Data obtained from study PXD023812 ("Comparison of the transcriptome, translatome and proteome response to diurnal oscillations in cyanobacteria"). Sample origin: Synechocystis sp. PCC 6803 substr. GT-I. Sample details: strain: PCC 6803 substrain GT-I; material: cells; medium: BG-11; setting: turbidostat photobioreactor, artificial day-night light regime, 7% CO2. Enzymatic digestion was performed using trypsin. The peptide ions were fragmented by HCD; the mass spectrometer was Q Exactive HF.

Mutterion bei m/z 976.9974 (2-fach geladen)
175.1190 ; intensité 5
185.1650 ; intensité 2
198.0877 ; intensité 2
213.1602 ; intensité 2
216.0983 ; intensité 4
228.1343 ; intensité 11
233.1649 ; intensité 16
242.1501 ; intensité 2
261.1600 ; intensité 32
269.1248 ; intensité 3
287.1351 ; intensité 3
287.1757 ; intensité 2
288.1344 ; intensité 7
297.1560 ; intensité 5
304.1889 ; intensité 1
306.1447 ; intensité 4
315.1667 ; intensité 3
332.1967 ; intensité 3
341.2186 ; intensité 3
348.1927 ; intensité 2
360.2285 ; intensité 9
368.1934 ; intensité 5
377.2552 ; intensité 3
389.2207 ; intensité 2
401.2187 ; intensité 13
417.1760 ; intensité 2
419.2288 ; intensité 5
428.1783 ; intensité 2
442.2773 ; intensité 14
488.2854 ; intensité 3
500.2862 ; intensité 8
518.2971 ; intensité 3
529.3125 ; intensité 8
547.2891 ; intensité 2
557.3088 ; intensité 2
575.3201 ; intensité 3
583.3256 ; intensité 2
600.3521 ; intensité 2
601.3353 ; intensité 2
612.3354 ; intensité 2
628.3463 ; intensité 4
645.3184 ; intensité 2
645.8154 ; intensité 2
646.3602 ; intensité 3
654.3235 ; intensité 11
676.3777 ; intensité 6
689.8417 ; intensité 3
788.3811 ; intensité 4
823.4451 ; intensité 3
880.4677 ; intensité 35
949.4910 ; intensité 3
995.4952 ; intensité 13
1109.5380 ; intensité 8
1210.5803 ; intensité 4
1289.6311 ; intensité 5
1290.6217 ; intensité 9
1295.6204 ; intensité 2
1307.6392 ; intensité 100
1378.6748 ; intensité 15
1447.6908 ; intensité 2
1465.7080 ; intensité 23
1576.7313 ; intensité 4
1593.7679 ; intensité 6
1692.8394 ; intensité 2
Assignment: FLVQSAPTNN[Deamidated]GFFSPAVR, probability 0.99
Modifications: deamidation on N10
Elemental formula: C90H133N23O26
Monoisotopic mass: 1951.9792 Da
Precursor error: +0.5 ppm
Cleavages seen: 14 of 17
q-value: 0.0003
What each peak is: 175.1190: y1; 185.1650: LV-CO internal; 198.0877: QS-H2O internal; 213.1602: LV internal; 216.0983: QS internal; 228.1343: VQ internal; 233.1649: a2; 261.1600: b2; 269.1248: QSA-H2O internal; 287.1351: QSA internal; 297.1560: VQS-H2O internal; 315.1667: VQS internal; 341.2186: LVQ internal; 360.2285: b3; 428.1783: PTNN[Deamidated] internal; 442.2773: y4; 488.2854: b4; 529.3125: y5; 557.3088: b5-H2O; 575.3201: b5; 628.3463: b6-H2O; 645.3184: y12-H2O^2+; 645.8154: y12-NH3^2+; 646.3602: b6; 654.3235: y12^2+; 676.3777: y6; 689.8417: y13^2+; 788.3811: y15-H2O^2+; 823.4451: y7; 880.4677: y8; 995.4952: y9; 1109.5380: y10; 1210.5803: y11; 1289.6311: y12-H2O; 1290.6217: y12-NH3; 1307.6392: y12; 1378.6748: y13; 1447.6908: y14-H2O; 1465.7080: y14; 1576.7313: y15-NH3; 1593.7679: y15; 1692.8394: y16